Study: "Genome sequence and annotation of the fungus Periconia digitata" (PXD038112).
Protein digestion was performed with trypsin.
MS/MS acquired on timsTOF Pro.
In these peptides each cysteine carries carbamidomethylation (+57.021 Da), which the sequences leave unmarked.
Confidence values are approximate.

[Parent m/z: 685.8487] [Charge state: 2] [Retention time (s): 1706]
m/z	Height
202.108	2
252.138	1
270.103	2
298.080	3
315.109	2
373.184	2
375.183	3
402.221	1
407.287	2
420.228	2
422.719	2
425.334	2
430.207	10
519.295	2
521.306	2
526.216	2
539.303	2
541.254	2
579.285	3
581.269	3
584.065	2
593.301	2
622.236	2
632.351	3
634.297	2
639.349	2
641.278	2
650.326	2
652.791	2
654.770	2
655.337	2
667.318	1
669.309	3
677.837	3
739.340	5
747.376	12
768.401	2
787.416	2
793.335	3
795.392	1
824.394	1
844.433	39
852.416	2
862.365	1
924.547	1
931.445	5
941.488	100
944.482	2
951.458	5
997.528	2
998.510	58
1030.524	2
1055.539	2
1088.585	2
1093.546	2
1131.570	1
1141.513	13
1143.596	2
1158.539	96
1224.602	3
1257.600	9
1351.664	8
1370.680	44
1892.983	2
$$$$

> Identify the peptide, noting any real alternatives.
* LVCGPPPMVAAMK: confident, 99%

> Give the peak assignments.
315.109 = CGP internal, 373.184 = b3, 420.228 = y4, 422.719 = y8^2, 430.207 = b4, 519.295 = y5, 650.326 = y6, 747.376 = y7, 844.433 = y8, 852.416 = b8, 941.488 = y9, 951.458 = b9, 998.510 = y10, 1093.546 = b11, 1141.513 = y11-17, 1158.539 = y11, 1224.602 = b12, 1257.600 = y12

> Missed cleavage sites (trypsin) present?
No missed sites.

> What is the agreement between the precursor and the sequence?
Expected m/z 685.8533; deviation -6.7 ppm.